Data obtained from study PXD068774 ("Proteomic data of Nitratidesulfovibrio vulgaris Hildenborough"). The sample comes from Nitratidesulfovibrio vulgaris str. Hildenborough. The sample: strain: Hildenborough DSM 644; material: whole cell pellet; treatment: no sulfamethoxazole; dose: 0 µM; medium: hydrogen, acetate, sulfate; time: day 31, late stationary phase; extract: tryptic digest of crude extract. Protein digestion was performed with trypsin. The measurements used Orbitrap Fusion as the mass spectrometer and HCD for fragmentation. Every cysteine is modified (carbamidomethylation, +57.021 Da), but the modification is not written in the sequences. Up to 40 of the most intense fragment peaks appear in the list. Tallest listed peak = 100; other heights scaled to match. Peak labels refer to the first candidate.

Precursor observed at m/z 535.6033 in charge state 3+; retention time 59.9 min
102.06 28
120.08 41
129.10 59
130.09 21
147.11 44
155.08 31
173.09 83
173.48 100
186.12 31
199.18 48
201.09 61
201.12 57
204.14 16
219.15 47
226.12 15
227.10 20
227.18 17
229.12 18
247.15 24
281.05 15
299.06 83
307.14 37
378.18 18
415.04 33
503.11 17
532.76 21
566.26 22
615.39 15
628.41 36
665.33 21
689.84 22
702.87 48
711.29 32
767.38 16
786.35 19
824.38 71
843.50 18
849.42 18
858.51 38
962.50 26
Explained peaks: 147.11: y1 +K, 307.14: y2 +C, 378.18: y3 +A, 849.42: y7, 962.50: y8 +L, 702.87: y13^2, 767.38: y14^2 +E, 201.09: b2 +AE, 129.10: y1-H2O, 130.09: y1-NH3, 173.09: a2, 102.06: Imm-E
Call: AEAGADKLEQTLACK, probability 99%
Molecular formula: C66H113N19O25S
Precursor mass error: +0.3 ppm
Matched intensity: 33%